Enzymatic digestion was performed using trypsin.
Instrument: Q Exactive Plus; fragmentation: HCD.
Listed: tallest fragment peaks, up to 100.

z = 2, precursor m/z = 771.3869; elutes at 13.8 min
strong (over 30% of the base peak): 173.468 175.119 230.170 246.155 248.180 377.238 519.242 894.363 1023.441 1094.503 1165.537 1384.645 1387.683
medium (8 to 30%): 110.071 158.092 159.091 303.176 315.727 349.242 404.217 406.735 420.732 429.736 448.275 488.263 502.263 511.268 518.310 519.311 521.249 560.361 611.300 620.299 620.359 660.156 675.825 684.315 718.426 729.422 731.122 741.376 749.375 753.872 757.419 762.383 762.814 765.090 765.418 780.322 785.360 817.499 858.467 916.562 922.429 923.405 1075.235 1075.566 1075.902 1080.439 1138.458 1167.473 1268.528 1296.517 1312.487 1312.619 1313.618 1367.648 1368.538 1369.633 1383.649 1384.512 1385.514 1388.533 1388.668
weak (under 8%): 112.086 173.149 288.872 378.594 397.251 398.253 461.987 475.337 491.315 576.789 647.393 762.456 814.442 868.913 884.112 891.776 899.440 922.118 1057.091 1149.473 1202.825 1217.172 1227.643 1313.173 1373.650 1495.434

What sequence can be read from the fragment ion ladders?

Neutral mass 1540.759 Da (precursor m/z 771.3869, 2+).

y ladder, starting at 19.018 for water plus a proton, read from the C-terminus:
y1 175.119: +156.101 = R
y2 303.176: +128.057 = Q
y4 521.249: +218.073 = a gap that fits A + M(+15.99), or M + S (order open)
y5 684.315: +163.066 = Y
y6 785.360: +101.045 = T
y? 1094.503: +309.143 = residues left unassigned
y? 1165.537: +71.034 = A
Gap from the last y ion to MH+: 376.23 = F with the terminal +229.16

b ladder, read from the N-terminal end, beginning with a proton (1.007):
b1 377.238: +376.231 = F with the terminal +229.16
b2 448.275: +71.037 = A
b3 519.311: +71.036 = A
b4 620.359: +101.048 = T
b5 757.419: +137.060 = H
b6 858.467: +101.048 = T
b? 1367.648: +509.181 = residues left unassigned
End of the b ladder to MH+ - H2O: 156.11 = R

Putting the steps together: (tmt)-FAATHTY{218.073}QR. This is not a full sequence.

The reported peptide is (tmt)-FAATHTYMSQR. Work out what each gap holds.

- MS: calculated 218.073, observed 218.073
Whole peptide: calculated 1540.766 Da, measured 1540.759.

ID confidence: firm, 99%
Labelled peaks: 110.07 = imm. H, 112.09 = imm. R-NH3, 158.09 = y1-NH3, 175.12 = y1, 230.17 = cleaved tag, 303.18 = y2, 349.24 = a1, 377.24 = b1, 420.73 = b6-H2O^2, 429.74 = b6^2, 448.28 = b2, 491.32 = a3, 502.26 = b7-H2O^2, 511.27 = b7^2, 519.31 = b3, 521.25 = y4, 576.79 = b8^2, 611.30 = b9-H2O^2, 620.30 = b9^2, 620.36 = b4, 675.83 = b10-NH3^2, 684.32 = y5, 729.42 = a5, 757.42 = b5, 762.38 = p-H2O^2, 785.36 = y6, 858.47 = b6, 1094.50 = y9, 1165.54 = y10, 1367.65 = b10